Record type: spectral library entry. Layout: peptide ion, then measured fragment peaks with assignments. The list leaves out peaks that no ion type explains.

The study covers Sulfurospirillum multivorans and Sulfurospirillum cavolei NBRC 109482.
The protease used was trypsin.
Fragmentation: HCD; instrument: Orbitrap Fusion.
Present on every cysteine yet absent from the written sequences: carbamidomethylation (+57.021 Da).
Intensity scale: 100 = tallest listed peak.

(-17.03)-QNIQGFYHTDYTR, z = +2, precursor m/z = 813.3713
101.071/7 Q immonium;
110.071/16 H immonium;
120.081/10 F immonium;
136.076/26 Y immonium;
158.092/5 y1-NH3;
175.119/30 y1;
186.087/8 int. QG;
226.082/8 b2;
242.150/15 int. IQ;
276.167/12 y2;
299.172/4 int. IQG;
301.129/5 int. YH;
311.171/54 a3;
333.156/5 int. QGF;
339.166/52 b3;
354.141/4 int. HTD;
356.193/18 int. NIQ;
387.680/5 y6-H2O^2+;
396.685/14 y6^2+;
439.230/69 y3;
449.215/5 b4-H2O;
450.198/6 b4-NH3;
467.225/35 b4;
469.213/3 y7-H2O^2+;
478.217/9 y7^2+;
507.220/14 b5-NH3;
517.204/4 int. YHTD;
524.247/95 b5;
551.751/8 y8^2+;
554.257/28 y4;
571.256/5 y9-H2O^2+;
580.262/27 y9^2+;
635.287/17 y10-H2O^2+;
635.779/39 y10-NH3^2+;
637.294/5 y5-H2O;
643.321/13 a6;
644.292/10 y10^2+;
654.289/4 b6-NH3;
655.305/69 y5;
671.316/14 b6;
700.834/9 y11^2+;
774.354/7 y6-H2O;
775.334/3 y6-NH3;
792.365/98 y6;
804.365/22 precursor-H2O^2+;
804.862/35 precursor-NH3^2+;
937.417/5 y7-H2O;
938.403/3 y7-NH3;
943.443/5 a8;
955.428/91 y7;
971.438/11 b8;
1072.488/5 b9;
1102.496/28 y8;
1141.507/4 y9-H2O;
1142.502/4 y9-H2O isotope;
1159.518/100 y9;
1169.500/4 b10-H2O;
1187.512/12 b10;
1270.552/14 y10-NH3;
1287.577/21 y10
Chance of being right: 0.99